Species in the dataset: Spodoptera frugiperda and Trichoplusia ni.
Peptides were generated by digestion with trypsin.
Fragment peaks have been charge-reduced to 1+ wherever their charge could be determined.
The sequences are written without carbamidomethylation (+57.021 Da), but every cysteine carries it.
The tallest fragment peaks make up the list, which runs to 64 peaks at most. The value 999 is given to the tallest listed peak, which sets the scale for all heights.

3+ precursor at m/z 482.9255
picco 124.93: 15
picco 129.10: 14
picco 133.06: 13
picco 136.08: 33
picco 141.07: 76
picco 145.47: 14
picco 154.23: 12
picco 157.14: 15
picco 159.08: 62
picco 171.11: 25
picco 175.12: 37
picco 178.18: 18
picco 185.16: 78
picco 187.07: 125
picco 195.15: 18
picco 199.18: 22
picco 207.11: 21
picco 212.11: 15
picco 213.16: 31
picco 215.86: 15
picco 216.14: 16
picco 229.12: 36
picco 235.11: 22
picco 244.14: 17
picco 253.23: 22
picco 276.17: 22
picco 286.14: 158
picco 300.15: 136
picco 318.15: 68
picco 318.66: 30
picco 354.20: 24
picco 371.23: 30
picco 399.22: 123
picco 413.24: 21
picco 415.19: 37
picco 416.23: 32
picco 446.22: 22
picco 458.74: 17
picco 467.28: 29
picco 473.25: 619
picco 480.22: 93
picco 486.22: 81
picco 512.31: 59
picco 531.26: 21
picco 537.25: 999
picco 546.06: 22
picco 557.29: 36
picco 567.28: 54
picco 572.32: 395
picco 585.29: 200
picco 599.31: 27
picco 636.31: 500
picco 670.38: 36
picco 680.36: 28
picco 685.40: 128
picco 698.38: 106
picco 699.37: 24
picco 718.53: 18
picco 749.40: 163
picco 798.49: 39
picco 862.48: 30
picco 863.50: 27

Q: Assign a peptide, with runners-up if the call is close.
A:
1. ADIGEVLLVGGM[Oxidation]TR: 99%

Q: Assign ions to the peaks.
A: a2 159.08, int(IG) 171.11, y1 175.12, int(VL-CO) 185.16, b2 187.07, y3++ 212.11, int(VL) 213.16, int(DI) 229.12, y2 276.17, int(DIG) 286.14, b3 300.15, y6++ 318.66, int(IGEV) 399.22, y4-CH4SO 416.23, y5-CH4SO 473.25, y4 480.22, b5 486.22, y5 537.25, a6 557.29, b6-H2O 567.28, y6-CH4SO 572.32, b6 585.29, y6 636.31, a7 670.38, b7-H2O 680.36, y7-CH4SO 685.40, b7 698.38, y7 749.40, y8-CH4SO 798.49, y8 862.48

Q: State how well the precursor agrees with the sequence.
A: The calculated m/z equals 482.9255; accordingly, the error equals -0.1 ppm.